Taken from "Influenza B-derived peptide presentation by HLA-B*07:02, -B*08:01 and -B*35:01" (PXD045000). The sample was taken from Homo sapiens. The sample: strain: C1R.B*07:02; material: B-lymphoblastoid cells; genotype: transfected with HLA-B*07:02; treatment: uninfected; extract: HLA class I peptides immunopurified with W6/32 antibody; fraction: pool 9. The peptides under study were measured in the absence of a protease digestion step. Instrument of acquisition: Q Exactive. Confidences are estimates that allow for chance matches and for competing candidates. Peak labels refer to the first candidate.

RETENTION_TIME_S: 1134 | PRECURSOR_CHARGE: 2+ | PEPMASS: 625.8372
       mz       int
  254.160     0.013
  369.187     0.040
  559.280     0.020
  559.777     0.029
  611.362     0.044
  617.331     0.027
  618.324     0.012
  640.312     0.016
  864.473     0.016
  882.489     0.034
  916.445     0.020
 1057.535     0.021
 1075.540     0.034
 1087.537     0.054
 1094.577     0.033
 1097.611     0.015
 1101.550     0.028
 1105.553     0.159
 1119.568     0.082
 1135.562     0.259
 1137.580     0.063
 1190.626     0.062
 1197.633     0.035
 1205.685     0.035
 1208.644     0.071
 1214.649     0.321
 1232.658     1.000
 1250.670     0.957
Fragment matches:
611.362 y5
882.489 y7
1094.577 y9
254.160 b2
369.187 b3
640.312 b5
1119.568 b9
864.473 y7-18
916.445 b7-17
1101.550 b9-18
617.331 precursor-17^2+
1250.670 precursor
Rank 1: RPDRDRHVSI
Probability correct: 0.90
Could also be: none found
Modifications: none; Formula: C51H87N21O16; Calculated mass: 1249.6640 Da; Matched intensity: 37%; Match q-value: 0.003; Protein match: Bone morphogenetic protein 1 (BMP1, P13497); Position in protein: 227-236; Organism: Homo sapiens; Neutral mass: 1249.660 Da; Order not shown by the fragments: R4-D5, R6-S9